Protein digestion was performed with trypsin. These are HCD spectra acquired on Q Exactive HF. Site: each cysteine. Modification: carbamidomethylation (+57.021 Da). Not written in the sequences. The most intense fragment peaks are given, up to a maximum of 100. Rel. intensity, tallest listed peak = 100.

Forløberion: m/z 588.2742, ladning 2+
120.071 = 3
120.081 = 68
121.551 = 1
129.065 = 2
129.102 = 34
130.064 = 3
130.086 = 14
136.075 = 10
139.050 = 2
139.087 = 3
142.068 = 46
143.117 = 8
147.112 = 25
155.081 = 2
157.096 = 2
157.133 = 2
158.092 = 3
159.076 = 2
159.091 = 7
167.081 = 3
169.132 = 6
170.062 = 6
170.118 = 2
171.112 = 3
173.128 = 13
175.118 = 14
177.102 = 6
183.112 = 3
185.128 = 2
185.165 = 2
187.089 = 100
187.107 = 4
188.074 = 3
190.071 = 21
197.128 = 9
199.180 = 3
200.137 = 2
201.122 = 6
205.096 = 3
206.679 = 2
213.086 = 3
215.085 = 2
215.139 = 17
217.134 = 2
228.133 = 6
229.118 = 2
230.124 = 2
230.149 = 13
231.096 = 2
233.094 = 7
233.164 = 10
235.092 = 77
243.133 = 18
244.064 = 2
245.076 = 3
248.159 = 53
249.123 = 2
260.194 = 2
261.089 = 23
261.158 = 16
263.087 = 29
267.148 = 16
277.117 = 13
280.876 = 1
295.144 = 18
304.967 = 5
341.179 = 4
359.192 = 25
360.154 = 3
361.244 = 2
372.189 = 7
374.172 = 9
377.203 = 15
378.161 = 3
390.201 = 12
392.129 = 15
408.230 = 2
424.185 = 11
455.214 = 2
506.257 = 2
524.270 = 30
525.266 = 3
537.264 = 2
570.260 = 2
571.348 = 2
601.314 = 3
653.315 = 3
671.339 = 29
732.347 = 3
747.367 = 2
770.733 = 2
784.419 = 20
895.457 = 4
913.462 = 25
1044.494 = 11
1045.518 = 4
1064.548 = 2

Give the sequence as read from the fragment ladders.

Precursor m/z 588.2742, charge 2+, neutral mass 1174.534 Da.

y-ion series, C-terminus onward, starting at 19.018 (water plus a proton):
y1 147.112: +128.094 = K
y2 248.159: +101.047 = T
y3 377.203: +129.044 = E
y4 524.270: +147.067 = F
y5 671.339: +147.069 = F
y6 784.419: +113.080 = L/I
y7 913.462: +129.043 = E
y8 1044.494: +131.032 = M
From the last y ion up to MH+: 131.05 = M

For the b series, read from the N-terminus and start from a proton (1.007):
b2 263.087: +262.080 = a gap that may be D + F, or D + M(+15.99), or M + M (this step gives no order)
b3 392.129: +129.042 = E

The matched peptide is MMEIFFETK, calculated mass 1174.540 Da. The ladders do not distinguish L from I.

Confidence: confident, 99%
Matched peaks: 147.112 is y1 +K, 248.159 is y2 +T, 377.203 is y3 +E, 524.270 is y4 +F, 671.339 is y5 +F, 784.419 is y6 +I, 913.462 is y7 +E, 1044.494 is y8 +M, 263.087 is b2 +MM, 392.129 is b3 +E, 129.102 is y1-H2O, 130.086 is y1-NH3, 230.149 is y2-H2O, 359.192 is y3-H2O, 506.257 is y4-H2O, 895.457 is y7-H2O, 245.076 is b2-H2O, 235.092 is a2, 213.086 is int(ET-H2O), 215.139 is int(EI-CO), 231.096 is int(ET), 233.094 is int(ME-CO), 233.164 is int(IF-CO), 243.133 is int(EI), 249.123 is int(FE-CO), 261.089 is int(ME), 261.158 is int(IF), 267.148 is int(FF-CO), 277.117 is int(FE), 295.144 is int(FF), 372.189 is int(EIF-H2O), 374.172 is int(MEI), 390.201 is int(EIF), 408.230 is int(IFF), 424.185 is int(FFE), 120.081 is imm F